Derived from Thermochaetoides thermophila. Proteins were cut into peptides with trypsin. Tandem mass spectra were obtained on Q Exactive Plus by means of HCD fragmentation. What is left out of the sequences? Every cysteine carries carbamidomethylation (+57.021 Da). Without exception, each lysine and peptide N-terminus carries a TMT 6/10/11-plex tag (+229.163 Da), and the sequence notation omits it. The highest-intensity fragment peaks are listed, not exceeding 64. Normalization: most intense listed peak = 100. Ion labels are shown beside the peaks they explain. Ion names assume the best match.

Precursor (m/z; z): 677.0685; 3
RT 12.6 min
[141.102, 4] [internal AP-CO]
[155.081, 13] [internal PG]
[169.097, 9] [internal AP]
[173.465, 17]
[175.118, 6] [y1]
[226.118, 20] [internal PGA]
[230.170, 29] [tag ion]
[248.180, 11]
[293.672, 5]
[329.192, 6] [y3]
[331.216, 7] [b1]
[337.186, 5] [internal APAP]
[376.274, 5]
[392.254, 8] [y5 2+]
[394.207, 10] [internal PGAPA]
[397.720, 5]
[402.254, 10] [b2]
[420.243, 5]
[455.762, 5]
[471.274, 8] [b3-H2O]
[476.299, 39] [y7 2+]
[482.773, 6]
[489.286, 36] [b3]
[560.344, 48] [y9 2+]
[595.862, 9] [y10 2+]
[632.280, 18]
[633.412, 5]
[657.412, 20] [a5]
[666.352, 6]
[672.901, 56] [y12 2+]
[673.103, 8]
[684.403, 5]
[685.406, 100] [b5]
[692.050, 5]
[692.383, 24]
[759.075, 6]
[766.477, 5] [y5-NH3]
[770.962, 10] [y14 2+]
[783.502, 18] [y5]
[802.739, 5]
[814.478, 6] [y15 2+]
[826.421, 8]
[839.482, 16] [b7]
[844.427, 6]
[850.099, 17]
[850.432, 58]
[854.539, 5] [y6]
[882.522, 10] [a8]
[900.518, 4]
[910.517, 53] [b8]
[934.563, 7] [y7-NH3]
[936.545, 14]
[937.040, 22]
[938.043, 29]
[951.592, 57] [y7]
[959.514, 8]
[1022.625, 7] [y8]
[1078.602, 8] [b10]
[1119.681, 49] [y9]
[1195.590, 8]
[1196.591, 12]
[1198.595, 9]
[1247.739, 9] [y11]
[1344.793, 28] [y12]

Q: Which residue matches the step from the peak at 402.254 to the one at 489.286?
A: The two peaks differ by 87.032; this matches serine (S), residue mass 87.032.

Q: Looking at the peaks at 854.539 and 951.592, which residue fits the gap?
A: For a gap of 97.053, the match is proline (P), with residue mass 97.053.

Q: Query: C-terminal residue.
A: Arginine [R].

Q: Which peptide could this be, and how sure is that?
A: TASPVPGAPAPAPKPGR
Confidence in the match: 0.99